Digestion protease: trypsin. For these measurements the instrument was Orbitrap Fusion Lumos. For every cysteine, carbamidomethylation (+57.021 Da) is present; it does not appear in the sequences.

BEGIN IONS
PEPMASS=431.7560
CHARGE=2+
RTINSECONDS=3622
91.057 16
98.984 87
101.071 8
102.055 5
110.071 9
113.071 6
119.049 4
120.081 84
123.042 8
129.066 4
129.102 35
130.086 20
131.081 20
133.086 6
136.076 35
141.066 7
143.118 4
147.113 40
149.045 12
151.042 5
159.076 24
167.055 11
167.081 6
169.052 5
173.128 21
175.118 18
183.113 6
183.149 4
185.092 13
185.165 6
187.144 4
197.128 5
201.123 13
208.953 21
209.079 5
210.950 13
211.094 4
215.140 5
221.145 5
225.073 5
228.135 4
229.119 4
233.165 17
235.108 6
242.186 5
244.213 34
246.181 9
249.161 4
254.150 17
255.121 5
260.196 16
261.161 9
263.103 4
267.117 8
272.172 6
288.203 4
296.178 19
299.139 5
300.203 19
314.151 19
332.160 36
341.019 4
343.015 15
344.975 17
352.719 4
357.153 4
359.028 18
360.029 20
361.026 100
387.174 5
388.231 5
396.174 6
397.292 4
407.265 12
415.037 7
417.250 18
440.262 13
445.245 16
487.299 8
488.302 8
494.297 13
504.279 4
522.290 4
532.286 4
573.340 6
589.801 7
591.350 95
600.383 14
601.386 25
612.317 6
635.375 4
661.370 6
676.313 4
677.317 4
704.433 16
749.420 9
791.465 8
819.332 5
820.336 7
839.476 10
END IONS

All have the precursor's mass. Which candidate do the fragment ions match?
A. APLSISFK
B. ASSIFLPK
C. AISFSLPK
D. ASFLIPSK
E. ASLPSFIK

Candidate E. The number of matched b and y ions is 3 for A, 5 for B, 4 for C, 5 for D and 10 for E.

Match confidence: 0.99
Peaks accounted for: 147.113: y1 +K; 260.196: y2 +I; 407.265: y3 +F; 494.297: y4 +S; 591.350: y5 +P; 296.178: y5(2+); 704.433: y6 +L; 352.719: y6(2+); 791.465: y7 +S; 159.076: b2 +AS; 129.102: y1-18; 130.086: y1-17; 242.186: y2-18; 573.340: y5-18; 141.066: b2-18; 254.150: b3-18; 131.081: a2; 314.151: internal-PSF-18; 332.160: internal-PSF; 445.245: internal-LPSF; 120.081: imm(F)